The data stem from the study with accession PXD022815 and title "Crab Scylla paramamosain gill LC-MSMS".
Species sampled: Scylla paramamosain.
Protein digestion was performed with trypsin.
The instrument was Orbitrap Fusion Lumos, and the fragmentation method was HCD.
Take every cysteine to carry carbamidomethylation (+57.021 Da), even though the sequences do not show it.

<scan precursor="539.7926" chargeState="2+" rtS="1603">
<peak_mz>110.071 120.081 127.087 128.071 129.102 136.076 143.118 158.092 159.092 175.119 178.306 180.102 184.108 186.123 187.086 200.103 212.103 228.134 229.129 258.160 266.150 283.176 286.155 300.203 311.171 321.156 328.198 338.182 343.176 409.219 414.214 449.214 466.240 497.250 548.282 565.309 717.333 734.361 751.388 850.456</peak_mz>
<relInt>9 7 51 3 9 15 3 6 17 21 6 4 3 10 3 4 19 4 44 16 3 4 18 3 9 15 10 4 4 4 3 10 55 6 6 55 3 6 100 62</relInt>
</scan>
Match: GK[+43.0058]VWVGAYR (80%) / [+43.0058]-GKVWVGAYR (10%)
Localization is not certain.
Taxon: Scylla paramamosain
Observed mass: 1077.571 Da
Marked peaks for the leading candidate: 175.119 [y1], 338.182 [y2], 409.219 [y3], 466.240 [y4], 565.309 [y5], 751.388 [y6], 850.456 [y7], 229.129 [b2], 328.198 [b3], 158.092 [y1-NH3], 321.156 [y2-NH3], 449.214 [y4-NH3], 548.282 [y5-NH3], 734.361 [y6-NH3], 212.103 [b2-NH3], 311.171 [b3-NH3], 497.250 [b4-NH3], 300.203 [a3], 228.134 [int. VGA], 258.160 [int. VW-CO], 286.155 [int. VW], 343.176 [int. WVG], 414.214 [int. WVGA], 136.076 [immonium Y], 159.092 [immonium W]